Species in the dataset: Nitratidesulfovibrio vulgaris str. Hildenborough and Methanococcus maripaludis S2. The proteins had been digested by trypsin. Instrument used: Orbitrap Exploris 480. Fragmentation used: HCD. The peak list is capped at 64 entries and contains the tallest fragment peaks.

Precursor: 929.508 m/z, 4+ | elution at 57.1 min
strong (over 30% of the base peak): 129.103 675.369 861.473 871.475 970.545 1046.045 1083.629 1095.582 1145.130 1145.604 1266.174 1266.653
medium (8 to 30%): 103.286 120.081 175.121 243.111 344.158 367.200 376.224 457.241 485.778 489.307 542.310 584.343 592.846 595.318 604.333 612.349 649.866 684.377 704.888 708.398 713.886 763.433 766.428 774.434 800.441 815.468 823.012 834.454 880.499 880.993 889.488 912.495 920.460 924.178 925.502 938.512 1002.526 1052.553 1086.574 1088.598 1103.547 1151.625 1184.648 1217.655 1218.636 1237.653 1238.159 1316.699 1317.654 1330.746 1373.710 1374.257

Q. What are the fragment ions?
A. 376.224 y4+, 489.307 y5+ +L, 604.333 y6+ +D, 675.369 y7+ +A, 774.434 y8+ +V, 861.473 y9+ +S, 1088.598 y11+ +NI, 1217.655 y12+ +E, 1330.746 y13+ +L, 880.499 y17++, 1002.526 y19++ +ED, 1046.045 y20++ +S, 1095.582 y21++ +V, 1145.130 y22++ +V, 1237.653 y24++ +GQ, 1266.174 y25++ +G, 1316.699 y26++ +T, 800.441 b7+, 871.475 b8+ +A, 970.545 b9+ +V, 485.778 b9++, 1083.629 b10+ +L, 542.310 b10++, 592.846 b11++ +T, 649.866 b13++ +GG, 713.886 b14++ +Q, 763.433 b15++ +V, 129.103 y1-H2O+, 1086.574 y21-H2O++, 612.349 b12-H2O++, 704.888 b14-H2O++, 912.495 b18-NH3++, 1184.648 b23-NH3++, 243.111 int GGQ, 344.158 int TGGQ, 880.993 y17++ isotope, 1238.159 y24++ isotope

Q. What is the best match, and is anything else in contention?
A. KAMLQDIAVLTGGQVVSEDMGIKLENISVADLGTAK, 99%

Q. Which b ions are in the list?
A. b7, b8, b9, b10, b11, b13, b14 and b15.